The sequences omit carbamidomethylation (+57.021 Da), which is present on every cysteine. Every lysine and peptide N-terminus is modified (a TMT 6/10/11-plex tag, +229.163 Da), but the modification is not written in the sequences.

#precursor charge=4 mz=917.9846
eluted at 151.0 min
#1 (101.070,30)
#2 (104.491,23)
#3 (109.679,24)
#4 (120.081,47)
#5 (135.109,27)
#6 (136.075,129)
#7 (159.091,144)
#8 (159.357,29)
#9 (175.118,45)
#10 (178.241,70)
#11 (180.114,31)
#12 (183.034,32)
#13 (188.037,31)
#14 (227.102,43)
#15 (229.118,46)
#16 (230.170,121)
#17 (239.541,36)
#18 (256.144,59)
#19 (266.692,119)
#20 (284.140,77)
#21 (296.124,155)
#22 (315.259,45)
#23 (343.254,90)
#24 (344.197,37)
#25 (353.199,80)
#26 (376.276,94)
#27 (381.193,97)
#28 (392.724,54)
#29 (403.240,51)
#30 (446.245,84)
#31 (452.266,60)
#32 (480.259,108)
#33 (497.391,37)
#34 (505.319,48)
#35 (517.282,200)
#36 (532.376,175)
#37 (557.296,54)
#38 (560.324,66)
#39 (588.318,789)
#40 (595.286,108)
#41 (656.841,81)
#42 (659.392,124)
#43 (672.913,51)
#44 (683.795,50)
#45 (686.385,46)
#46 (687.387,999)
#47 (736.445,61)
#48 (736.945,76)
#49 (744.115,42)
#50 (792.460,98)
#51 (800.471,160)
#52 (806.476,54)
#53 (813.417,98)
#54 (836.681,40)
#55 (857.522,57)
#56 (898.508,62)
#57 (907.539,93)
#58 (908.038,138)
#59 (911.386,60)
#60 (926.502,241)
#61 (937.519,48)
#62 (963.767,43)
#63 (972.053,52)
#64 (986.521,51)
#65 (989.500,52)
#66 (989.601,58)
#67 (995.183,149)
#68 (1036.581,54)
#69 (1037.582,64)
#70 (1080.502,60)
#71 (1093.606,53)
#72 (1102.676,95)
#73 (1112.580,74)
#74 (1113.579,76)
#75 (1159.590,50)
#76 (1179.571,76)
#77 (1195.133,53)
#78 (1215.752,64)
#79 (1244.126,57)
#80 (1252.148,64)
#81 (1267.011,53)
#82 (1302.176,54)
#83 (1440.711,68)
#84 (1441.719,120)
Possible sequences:
1. SEAAVPPWVDSNDEETIQQQILALSADKR, 99%
Modifications: only the fixed ones
Calculated mass: 3667.9099 Da
Error: -0.2 ppm
Intensity explained: 55%
Bond coverage: 16 of 28
Protein: BSD domain-containing protein (SYAP1, A0ABI7W1V5)
Protein positions: 126-154
Organism: Felis catus
Observed mass: 3667.909 Da
Order not shown by the fragments: S1-E2, P6-V9, D10-D13, T16-I17, A23-L24, S25-D27
Ion assignments: {"687.387": "b5", "588.318": "b4", "517.282": "b3", "532.376": "y2", "800.471": "y12^2", "159.091": "imm. W", "908.038": "y14^2 isotope", "659.392": "a5", "230.170": "whole tag", "266.692": "y2^2", "595.286": "int(PPWVD)", "480.259": "int(VPPW)", "381.193": "int(PPW)", "1102.676": "y8", "907.539": "y14^2", "446.245": "b2", "284.140": "int(PW)", "736.945": "y11^2 isotope", "560.324": "a4", "1215.752": "y9", "1252.148": "y20^2", "736.445": "y11^2", "256.144": "int(PW-CO)", "989.601": "y7", "1036.581": "y16^2", "972.053": "y15^2", "403.240": "y5^2", "175.118": "y1", "101.070": "imm. Q"}

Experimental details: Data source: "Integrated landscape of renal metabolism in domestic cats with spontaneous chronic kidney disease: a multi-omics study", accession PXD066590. Species: Felis catus. The sample: material: kidney cortex. Protease: trypsin. The instrument used was Orbitrap Fusion Lumos.